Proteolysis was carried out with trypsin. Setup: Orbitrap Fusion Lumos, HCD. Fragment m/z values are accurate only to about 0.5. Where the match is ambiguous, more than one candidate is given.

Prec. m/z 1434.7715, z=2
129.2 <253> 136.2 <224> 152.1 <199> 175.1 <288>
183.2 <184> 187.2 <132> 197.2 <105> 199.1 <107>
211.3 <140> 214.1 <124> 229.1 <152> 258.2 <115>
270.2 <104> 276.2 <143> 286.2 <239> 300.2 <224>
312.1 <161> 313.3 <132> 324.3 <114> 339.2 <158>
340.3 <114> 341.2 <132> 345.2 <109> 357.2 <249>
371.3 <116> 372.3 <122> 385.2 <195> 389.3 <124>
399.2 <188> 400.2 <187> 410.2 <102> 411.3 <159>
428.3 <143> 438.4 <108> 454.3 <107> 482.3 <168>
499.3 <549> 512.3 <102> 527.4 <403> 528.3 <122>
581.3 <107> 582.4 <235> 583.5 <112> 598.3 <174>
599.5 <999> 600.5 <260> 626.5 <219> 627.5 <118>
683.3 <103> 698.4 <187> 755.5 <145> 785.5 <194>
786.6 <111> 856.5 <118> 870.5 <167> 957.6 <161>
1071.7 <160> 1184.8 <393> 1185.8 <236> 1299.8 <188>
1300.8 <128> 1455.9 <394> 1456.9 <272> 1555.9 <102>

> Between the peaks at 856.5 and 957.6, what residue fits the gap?
A difference of 101.1 is observed; it matches threonine (T), residue mass 101.0.

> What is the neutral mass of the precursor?
It comes to 2867.528 Da, via (m/z − 1.00728) × 2.

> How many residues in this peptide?
Residue count: 27.

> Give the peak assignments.
175.1,y1 +R
276.2,y2 +T
389.3,y3 +L
599.5,y5 +PL
698.4,y6 +V
785.5,y7 +S
856.5,y8 +A
957.6,y9 +T
1071.7,y10 +N
1184.8,y11 +L
1299.8,y12 +D
1455.9,y14 +GV
357.2,b3 +KLD
428.3,b4 +A
527.4,b5 +V
626.5,b6 +V
755.5,b7 +E
870.5,b8 +D
258.2,y2-H2O
371.3,y3-H2O
372.3,y3-NH3
582.4,y5-NH3
339.2,b3-H2O
410.2,b4-H2O
411.3,b4-NH3
214.1,a2
499.3,a5
598.3,a6
528.3,b5+i
583.5,y5-NH3+i
600.5,y5+i
627.5,b6+i
786.6,y7+i
1185.8,y11+i
1300.8,y12+i
1456.9,y14+i

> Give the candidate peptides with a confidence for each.
KLDAVVEDC[Carbamidomethyl]VNAVGVDLNTASVPLLTR (high, 90%)

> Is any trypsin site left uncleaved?
1: after K1.

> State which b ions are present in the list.
b3, b4, b5, b6, b7 and b8.

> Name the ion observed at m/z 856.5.
m/z 856.5 = y8; the last 8 residues (ASVPLLTR), charge 1+.